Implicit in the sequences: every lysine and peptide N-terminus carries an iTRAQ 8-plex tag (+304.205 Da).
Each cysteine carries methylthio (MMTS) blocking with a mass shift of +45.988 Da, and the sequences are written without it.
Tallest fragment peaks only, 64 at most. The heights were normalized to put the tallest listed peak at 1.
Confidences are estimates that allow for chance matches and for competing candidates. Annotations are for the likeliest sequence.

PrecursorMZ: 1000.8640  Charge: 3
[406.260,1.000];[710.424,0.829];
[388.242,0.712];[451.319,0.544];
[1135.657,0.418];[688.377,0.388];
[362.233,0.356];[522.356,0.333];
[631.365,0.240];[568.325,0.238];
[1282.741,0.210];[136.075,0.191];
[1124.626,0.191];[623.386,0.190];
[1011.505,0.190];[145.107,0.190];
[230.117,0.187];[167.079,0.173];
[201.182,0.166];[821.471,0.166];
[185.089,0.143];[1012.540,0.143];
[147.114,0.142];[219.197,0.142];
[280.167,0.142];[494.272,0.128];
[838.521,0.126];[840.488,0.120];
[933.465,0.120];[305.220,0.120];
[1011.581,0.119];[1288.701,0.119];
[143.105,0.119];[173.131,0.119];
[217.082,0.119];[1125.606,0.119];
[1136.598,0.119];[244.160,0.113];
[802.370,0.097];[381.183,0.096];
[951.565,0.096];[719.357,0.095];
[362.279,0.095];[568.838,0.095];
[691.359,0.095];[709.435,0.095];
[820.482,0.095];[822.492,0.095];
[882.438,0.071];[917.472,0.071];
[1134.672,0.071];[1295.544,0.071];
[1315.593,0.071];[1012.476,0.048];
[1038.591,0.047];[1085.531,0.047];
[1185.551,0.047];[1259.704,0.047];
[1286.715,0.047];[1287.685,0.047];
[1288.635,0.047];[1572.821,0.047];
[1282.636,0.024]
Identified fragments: 451.319: y1 +K; 522.356: y2 +A; 710.424: y4 +ST; 951.565: y6 +LQ; 1038.591: y7 +S; 1135.657: y8 +P; 568.325: y8^2; 1282.741: y9 +F; 406.260: b1 +T; 631.365: b3 +PQ; 1124.626: b8; 1287.685: b9 +Y; 820.482: y5-H2O; 821.471: y5-NH3; 217.082: DT internal; 136.075: Y immonium
Ranked matches:
  TPQGPPEIYSDTQFPSLQSTAK, 99%
PTMs: only the fixed ones
Calculated mass: 2999.5701 Da
Mass error: +0.0 ppm
Bond coverage: 11 of 21
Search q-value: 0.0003
Protein match: Protein CDV3 homolog (CDV3, Q9UKY7)
Precursor neutral mass: 2999.570 Da
Residues whose order the peaks leave open: P2-Q3, G4-I8, S10-Q13, L17-Q18, S19-T20

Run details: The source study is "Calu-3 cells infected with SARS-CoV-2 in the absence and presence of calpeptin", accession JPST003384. The sample originates from Homo sapiens. Sample details: strain: Calu-3; material: cells. Proteins were proteolysed with trypsin. The peptides were measured on TripleTOF 5600.